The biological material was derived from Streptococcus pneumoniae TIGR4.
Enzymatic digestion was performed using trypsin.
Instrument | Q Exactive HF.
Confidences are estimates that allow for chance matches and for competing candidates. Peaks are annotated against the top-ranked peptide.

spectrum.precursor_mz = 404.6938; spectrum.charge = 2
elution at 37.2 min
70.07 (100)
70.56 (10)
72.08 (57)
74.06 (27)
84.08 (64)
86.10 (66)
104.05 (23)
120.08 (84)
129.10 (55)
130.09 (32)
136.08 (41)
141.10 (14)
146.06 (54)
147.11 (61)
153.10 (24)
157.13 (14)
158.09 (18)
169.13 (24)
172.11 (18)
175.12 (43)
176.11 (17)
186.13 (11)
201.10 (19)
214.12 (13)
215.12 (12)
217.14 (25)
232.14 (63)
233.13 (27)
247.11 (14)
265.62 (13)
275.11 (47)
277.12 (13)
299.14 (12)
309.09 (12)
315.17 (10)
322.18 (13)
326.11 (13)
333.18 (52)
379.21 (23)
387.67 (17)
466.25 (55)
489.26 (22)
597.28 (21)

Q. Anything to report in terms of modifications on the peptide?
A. No.

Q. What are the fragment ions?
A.
- y1, 175.12
- y2, 232.14
- y3, 379.21
- y4, 466.25
- y5, 597.28
- y5++, 299.14
- y1-NH3, 158.09
- y2-NH3, 215.12
- b3-NH3, 326.11
- imm. P, 70.07
- imm. M, 104.05
- imm. F, 120.08

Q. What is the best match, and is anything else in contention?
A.
1) NPMSFGR (98%)

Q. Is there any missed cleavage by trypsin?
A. Missed cleavages: none.